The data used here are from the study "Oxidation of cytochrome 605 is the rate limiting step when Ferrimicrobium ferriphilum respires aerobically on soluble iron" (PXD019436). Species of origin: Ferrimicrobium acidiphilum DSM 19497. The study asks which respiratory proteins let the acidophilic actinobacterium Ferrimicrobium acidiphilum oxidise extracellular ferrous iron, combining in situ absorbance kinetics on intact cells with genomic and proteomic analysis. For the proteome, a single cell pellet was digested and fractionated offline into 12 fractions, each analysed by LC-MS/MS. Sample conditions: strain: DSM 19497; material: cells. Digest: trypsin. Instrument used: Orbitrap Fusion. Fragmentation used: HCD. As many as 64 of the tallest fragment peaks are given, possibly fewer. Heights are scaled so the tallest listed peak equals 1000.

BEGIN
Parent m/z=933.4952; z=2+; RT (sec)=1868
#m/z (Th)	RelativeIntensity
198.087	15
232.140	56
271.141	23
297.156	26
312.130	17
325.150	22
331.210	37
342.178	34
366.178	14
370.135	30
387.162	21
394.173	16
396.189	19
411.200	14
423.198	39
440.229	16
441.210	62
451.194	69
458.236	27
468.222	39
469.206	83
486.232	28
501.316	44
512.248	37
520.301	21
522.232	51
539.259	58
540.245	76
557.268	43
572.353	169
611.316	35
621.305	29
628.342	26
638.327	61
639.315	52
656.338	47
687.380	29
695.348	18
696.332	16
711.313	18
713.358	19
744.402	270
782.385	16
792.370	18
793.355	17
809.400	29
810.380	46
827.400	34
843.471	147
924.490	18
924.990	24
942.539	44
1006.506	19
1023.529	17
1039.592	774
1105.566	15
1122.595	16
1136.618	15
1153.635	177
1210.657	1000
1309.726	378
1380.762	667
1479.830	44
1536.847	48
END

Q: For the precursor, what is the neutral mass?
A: (m/z − 1.00728) × 2 = 1864.976 Da.

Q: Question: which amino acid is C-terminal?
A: Arginine, written R.

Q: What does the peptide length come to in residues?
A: Number of residues: 21.

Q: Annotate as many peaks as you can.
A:
232.140,y2+
331.210,y3+
501.316,y5+
572.353,y6+
687.380,y7+
744.402,y8+
843.471,y9+
942.539,y10+
1039.592,y11+
520.301,y11++
1153.635,y12+
1210.657,y13+
1309.726,y14+
1380.762,y15+
1479.830,y16+
1536.847,y17+
387.162,b5+
486.232,b6+
557.268,b7+
656.338,b8+
713.358,b9+
827.400,b10+
1023.529,b12+
1122.595,b13+
1136.618,y12-NH3+
198.087,b3-H2O+
312.130,b4-H2O+
370.135,b5-NH3+
468.222,b6-H2O+
469.206,b6-NH3+
539.259,b7-H2O+
540.245,b7-NH3+
638.327,b8-H2O+
639.315,b8-NH3+
695.348,b9-H2O+
696.332,b9-NH3+
809.400,b10-H2O+
810.380,b10-NH3+
1006.506,b12-NH3+
1105.566,b13-NH3+
458.236,a6+
628.342,a8+
924.490,precursor-H2O++
924.990,precursor-NH3++
271.141,int NGV
342.178,int ANGV

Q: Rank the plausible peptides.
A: GSANGVAVGNPVVGDAGLVGR, probability 99%

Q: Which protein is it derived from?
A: Cell shape-determining protein MreC (mreC, A0A0D8FXX3), residues 139 to 159.

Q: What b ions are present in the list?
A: b5, b6, b7, b8, b9, b10, b12 and b13.

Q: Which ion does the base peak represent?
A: That peak, m/z 1210.657, is y13+: the last 13 residues (GNPVVGDAGLVGR), charge 1+.